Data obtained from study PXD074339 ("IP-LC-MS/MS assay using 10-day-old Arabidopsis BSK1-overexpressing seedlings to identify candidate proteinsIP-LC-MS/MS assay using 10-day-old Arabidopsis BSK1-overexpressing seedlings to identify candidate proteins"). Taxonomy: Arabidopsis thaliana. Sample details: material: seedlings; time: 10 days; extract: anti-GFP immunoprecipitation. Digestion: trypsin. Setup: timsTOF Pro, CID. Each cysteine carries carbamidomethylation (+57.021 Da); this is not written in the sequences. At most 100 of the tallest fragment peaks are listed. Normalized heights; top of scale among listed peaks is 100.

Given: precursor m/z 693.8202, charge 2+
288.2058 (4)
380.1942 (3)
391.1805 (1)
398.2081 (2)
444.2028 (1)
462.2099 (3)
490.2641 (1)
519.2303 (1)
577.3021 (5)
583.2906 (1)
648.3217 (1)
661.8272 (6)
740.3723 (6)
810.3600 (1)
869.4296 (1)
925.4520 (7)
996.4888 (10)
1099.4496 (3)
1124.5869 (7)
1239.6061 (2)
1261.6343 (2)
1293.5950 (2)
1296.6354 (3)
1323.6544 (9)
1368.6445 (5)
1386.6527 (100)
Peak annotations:
m/z 288.2058: y2
m/z 398.2081: b4-CH4SO
m/z 444.2028: b4-H2O
m/z 462.2099: b4
m/z 490.2641: y4
m/z 519.2303: b5
m/z 577.3021: y5
m/z 583.2906: b6-CH4SO
m/z 661.8272: precursor-CH4SO++
m/z 740.3723: y6
m/z 810.3600: b7
m/z 925.4520: y8
m/z 996.4888: y9
m/z 1099.4496: b10
m/z 1124.5869: y10
m/z 1239.6061: y11
m/z 1386.6527: precursor
ID: M[Oxidation]DKAGQYSSDLR
Conf.: 99%
Modified residues: oxidation on M1
Formula: C56H91N17O22S
Cleavages seen: 9 of 11
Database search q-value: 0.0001
Order taken from the database: S9-D10, L11-R12